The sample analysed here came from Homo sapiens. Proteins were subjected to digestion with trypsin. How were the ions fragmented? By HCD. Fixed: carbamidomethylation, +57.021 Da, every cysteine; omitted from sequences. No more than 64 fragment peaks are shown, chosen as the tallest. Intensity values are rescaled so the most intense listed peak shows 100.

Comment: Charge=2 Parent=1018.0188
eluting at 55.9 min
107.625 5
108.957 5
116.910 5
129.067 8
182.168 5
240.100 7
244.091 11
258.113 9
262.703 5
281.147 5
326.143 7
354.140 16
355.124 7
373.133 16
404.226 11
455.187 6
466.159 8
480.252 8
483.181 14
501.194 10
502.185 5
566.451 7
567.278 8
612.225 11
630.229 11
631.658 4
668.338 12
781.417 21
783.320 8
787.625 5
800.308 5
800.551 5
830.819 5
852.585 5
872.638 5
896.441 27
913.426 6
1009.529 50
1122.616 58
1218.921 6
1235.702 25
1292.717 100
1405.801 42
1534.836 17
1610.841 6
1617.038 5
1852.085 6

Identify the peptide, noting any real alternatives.
EQNEELGLIIDLTYTQR
Certainty: 99%
Next best: none

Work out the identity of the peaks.
404.226,y3
567.278,y4
668.338,y5
781.417,y6
896.441,y7
1009.529,y8
1122.616,y9
1235.702,y10
1292.717,y11
1405.801,y12
1534.836,y13
258.113,b2
501.194,b4
630.229,b5
913.426,b8
240.100,b2-H2O
354.140,b3-H2O
355.124,b3-NH3
483.181,b4-H2O
612.225,b5-H2O
783.320,b7-NH3
244.091,int NE
373.133,int NEE

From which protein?
RNA/RNP complex-1-interacting phosphatase (DUSP11, O75319), residues 82 to 98.

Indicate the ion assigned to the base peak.
It is y11 at m/z 1292.717: the last 11 residues (GLIIDLTYTQR), charge 1+.

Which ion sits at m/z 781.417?
m/z 781.417 corresponds to y6, i.e. the last 6 residues (LTYTQR), charge 1+.

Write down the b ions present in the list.
b2, b4, b5 and b8.